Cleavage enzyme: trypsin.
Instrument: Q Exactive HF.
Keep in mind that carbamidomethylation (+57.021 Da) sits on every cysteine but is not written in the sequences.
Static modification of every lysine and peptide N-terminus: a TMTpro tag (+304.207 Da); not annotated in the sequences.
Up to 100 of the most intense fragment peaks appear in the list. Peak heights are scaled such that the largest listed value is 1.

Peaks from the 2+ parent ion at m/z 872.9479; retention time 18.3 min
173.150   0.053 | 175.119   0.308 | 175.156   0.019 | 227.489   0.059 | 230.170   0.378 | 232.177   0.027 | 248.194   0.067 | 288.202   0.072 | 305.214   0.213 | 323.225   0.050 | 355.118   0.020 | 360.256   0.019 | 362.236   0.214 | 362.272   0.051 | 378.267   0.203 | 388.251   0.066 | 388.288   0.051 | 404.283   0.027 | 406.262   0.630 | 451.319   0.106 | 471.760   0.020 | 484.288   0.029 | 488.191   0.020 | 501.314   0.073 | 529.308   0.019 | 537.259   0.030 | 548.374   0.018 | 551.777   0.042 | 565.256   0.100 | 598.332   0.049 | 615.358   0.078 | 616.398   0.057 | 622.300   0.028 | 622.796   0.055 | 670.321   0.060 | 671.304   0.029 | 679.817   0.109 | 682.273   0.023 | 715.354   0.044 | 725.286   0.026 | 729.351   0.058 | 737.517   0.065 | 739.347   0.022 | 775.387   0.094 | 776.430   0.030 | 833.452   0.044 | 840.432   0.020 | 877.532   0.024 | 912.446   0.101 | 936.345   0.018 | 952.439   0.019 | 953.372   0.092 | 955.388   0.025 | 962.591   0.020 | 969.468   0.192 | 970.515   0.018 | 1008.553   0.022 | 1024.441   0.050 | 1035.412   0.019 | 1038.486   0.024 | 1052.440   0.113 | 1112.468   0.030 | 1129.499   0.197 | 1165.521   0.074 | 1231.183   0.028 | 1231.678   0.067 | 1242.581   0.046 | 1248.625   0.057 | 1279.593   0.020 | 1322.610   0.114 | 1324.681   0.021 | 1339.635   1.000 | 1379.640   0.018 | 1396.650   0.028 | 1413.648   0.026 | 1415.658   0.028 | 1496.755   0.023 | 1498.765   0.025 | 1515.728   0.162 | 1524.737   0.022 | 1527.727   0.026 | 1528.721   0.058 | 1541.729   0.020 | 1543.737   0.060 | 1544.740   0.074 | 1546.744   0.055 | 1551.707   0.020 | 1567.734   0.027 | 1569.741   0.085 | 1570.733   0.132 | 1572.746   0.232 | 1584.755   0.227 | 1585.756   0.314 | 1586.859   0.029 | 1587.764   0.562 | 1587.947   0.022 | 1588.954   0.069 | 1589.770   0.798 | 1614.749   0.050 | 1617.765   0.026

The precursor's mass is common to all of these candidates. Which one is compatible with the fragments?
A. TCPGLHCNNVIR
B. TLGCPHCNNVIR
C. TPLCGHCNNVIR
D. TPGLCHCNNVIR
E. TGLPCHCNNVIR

Option C: TPLCGHCNNVIR. For the b and y ions, the match counts are 14 for A, 14 for B, 20 for C, 15 for D and 14 for E.

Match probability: 99%
Peak assignments:
ion	m/z
y11	1339.64
b1	406.26
y1	175.12
cleaved tag	305.21
a1	378.27
y9	1129.50
y8	969.47
y11-NH3	1322.61
b9++	679.82
y7	912.45
y9++	565.26
y6	775.39
y5	615.36
y4	501.31
y2	288.20
y11++	670.32
b10++	729.35
b3	616.40
b8++	622.80
y5-NH3	598.33
y10	1242.58
b5	833.45
b4	776.43
y9-NH3	1112.47
y4-NH3	484.29
b9-NH3++	671.30
internal PLCGHC	725.29
internal CNNV	488.19
internal CGH	355.12
y8-NH3	952.44
b6	970.52